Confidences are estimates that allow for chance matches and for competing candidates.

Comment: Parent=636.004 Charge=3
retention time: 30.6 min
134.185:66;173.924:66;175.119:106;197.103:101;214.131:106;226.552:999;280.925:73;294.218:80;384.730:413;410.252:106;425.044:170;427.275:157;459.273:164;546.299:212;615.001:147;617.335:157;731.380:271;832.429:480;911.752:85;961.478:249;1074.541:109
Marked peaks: 175.119 = y(1)+, 546.299 = y(5)+, 617.335 = y(6)+, 731.380 = y(7)+, 832.429 = y(8)+, 961.478 = y(9)+, 1074.541 = y(10)+, 214.131 = b(2)+, 410.252 = b(4)+, 197.103 = b(2)-NH3+
Matches: {"GRPVKFM[+15.9949]IETNAGNTVR": 0.99}
Modified residues: oxidation on M7 | Elemental formula: C81H136N26O25S | Share of listed intensity explained: 44% | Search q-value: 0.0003

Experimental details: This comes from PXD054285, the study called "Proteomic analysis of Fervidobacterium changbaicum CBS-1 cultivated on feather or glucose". The sample was taken from Fervidobacterium changbaicum. Sample conditions: strain: CBS-1; genome: CP026721. Proteins were proteolysed with trypsin. Instrument used: Orbitrap Exploris 480.